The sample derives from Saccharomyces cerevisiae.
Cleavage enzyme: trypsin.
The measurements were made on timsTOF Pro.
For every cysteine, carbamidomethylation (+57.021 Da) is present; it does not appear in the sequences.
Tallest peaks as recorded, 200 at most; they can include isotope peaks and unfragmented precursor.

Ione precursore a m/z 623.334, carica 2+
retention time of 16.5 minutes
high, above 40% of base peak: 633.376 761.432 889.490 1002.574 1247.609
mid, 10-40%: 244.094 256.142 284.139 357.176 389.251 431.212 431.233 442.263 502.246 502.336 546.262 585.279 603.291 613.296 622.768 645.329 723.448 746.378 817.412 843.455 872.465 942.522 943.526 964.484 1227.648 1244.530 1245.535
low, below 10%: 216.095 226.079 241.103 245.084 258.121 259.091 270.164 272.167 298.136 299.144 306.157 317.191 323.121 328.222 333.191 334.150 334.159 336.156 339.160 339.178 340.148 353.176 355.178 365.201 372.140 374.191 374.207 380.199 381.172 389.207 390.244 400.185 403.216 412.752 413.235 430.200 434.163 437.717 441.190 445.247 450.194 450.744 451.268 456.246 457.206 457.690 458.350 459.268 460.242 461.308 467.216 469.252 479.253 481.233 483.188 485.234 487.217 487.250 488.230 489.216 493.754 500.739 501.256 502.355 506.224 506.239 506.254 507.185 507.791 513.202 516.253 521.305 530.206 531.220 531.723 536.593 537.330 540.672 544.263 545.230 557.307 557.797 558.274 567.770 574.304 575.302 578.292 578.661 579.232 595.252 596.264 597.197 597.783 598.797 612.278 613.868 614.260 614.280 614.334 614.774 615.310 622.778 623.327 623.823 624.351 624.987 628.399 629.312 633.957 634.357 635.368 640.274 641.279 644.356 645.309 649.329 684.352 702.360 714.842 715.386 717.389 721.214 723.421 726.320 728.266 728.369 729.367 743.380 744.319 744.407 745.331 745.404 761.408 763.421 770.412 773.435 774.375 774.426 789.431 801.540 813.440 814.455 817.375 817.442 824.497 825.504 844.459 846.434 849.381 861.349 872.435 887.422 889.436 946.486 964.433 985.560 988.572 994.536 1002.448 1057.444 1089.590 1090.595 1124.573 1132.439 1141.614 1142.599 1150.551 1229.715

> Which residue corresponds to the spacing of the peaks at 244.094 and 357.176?
It works out to 113.082, which fits leucine or isoleucine (L/I) (residue mass 113.084).

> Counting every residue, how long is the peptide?
10 residues long.

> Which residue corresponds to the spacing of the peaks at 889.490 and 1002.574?
The spacing comes out at 113.084. That corresponds to leucine or isoleucine (L/I), residue mass 113.084.

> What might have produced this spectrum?
NELQQMIITR 0.99

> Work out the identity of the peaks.
761.432,y(6)
889.490,y(7)
633.376,y(5)
1002.574,y(8)
389.251,y(3)
357.176,b(3)
872.465,y(7)-NH3
502.336,y(4)
244.094,b(2)
613.296,b(5)
445.247,y(7)++
485.234,b(4)
985.560,y(8)-NH3
614.334,precursor-H2O++
226.079,b(2)-H2O
726.320,b(6)-H2O
216.095,a(2)
744.407,y(6)-NH3
340.148,b(3)-NH3
339.160,b(3)-H2O
745.404,y(6)-NH3 isotope
744.319,b(6)
557.797,y(9)-NH3++
328.222,int. IIT
467.216,b(4)-H2O
596.264,b(5)-NH3
557.307,y(9)-H2O++
317.191,y(5)++

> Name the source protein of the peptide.
Regulatory protein SIR3 (SIR3, P06701), residues 728 to 737.

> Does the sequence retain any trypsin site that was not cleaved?
None were missed.

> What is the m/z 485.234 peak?
For m/z 485.234, the assignment is b(4): the first 4 residues (NELQ), charge 1+.